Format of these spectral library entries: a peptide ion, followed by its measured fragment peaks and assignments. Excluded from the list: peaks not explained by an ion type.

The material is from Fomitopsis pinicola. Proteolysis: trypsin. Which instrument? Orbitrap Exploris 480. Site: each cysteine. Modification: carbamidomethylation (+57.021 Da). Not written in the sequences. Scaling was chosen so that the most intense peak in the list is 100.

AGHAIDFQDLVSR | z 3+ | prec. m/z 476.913
120.0806 100 F immonium
175.1188 72 y1
245.1245 14 y2-NH3
262.1521 29 y2
266.1250 21 b3
337.1626 25 b4
361.2195 53 y3
450.2472 18 b5
474.3031 31 y4
565.2733 48 b6
589.3315 68 y5
700.3694 23 y6-NH3
Confidence in the match: confident

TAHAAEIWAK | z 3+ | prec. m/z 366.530
129.1024 94 y1-H2O
130.0866 41 y1-NH3
147.1124 83 y1
159.0913 100 W immonium
194.1050 26 y3-NH3^2
200.1400 23 y2-H2O
201.1233 18 y2-NH3
218.1496 88 y2
310.1521 42 b3
353.1920 21 a4
381.1893 31 b4
404.2307 61 y3
452.2243 34 b5
581.2711 46 b6
Confidence in the match: confident

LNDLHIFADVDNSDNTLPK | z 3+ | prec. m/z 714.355
120.0806 51 F immonium
129.1020 14 y1-H2O
130.0868 5 y1-NH3
147.1127 18 y1
187.0725 5 internal AD
202.0828 6 internal NS
211.1078 7 b2-NH3
215.1030 11 internal DV
226.1557 14 y2-H2O
228.1339 13 b2
230.0778 11 internal ND
233.1646 14 internal IF-CO
244.1654 100 y2
251.1501 15 internal LH
261.1588 8 internal IF
343.1605 13 b3
357.2503 11 y3
366.1774 12 internal DLH
479.2612 5 internal DLHI
480.2212 9 internal NDLH
520.2643 10 b9^2
572.3375 15 y5
593.3048 39 b5
678.3950 8 a6
687.3613 14 y6
689.3677 6 b6-NH3
706.3867 37 b6
774.3997 23 y7
853.4576 13 b7
888.4388 28 y8
985.4615 5 y9-H2O
986.4474 16 y9-NH3
1003.4692 35 y9
1022.4905 6 b9-NH3
1039.5217 60 b9
1102.5393 5 y10
1138.5908 8 b10
1253.6195 9 b11
Confidence in the match: confident